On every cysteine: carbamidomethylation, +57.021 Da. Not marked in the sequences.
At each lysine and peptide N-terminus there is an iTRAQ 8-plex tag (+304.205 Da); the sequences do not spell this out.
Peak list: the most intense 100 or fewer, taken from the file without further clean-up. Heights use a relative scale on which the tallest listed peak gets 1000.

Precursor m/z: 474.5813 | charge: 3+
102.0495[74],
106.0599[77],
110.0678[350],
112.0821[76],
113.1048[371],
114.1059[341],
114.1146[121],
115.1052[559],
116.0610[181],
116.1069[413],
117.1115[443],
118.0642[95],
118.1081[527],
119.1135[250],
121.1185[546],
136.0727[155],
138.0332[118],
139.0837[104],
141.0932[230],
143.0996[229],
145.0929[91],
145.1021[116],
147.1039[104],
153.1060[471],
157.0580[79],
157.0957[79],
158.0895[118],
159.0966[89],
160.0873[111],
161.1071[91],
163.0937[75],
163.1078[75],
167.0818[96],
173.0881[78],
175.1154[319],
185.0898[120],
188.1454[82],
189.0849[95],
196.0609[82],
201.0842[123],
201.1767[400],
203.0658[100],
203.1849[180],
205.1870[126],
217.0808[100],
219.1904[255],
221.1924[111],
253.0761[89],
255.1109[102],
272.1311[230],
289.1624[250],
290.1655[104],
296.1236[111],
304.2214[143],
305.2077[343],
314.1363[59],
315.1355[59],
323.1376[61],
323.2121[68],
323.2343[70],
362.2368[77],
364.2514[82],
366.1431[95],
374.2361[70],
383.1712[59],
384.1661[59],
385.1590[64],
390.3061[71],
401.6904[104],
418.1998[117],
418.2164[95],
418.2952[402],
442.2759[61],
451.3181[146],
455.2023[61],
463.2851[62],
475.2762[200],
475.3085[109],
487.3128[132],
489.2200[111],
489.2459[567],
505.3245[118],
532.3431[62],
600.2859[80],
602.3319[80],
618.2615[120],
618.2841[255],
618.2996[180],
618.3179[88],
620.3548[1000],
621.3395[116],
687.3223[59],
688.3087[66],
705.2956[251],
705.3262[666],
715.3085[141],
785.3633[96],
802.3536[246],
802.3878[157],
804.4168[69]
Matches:
* LSDPSEAENR (near certain, 99%)
Modified residues: only the fixed ones
Elemental formula: C51[13C]7H96N17[15N]O23
Monoisotopic mass: 1420.7101 Da
Precursor error: +8.4 ppm
Bond coverage: 9 of 9
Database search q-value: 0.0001
Observed mass: 1420.722 Da
Peak labels:
- 620.3548: b3
- 705.3262: y6
- 489.2459: y4
- 115.1052: tag reporter
- 121.1185: tag reporter
- 118.1081: tag reporter
- 117.1115: tag reporter
- 116.1069: tag reporter
- 418.2952: b1
- 113.1048: tag reporter
- 114.1059: tag reporter
- 175.1154: y1
- 618.2841: y5
- 119.1135: tag reporter
- 289.1624: y2
- 802.3536: y7
- 272.1311: y2-NH3
- 487.3128: b2-H2O
- 114.1146: tag reporter
- 158.0895: y1-NH3
- 505.3245: b2
- 418.1998: y3
- 296.1236: int PSE-H2O
- 290.1655: y2 13C
- 401.6904: y7²⁺
- 390.3061: a1
- 314.1363: int PSE

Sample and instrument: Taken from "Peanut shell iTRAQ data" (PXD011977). The sample comes from Arachis hypogaea. Experimental condition: run type: fraction series; material: shell; extract: high-pH reversed-phase peptide fraction; itraq channels: mixed treatment conditions. The sample was digested using trypsin. MS/MS acquired on TripleTOF 5600.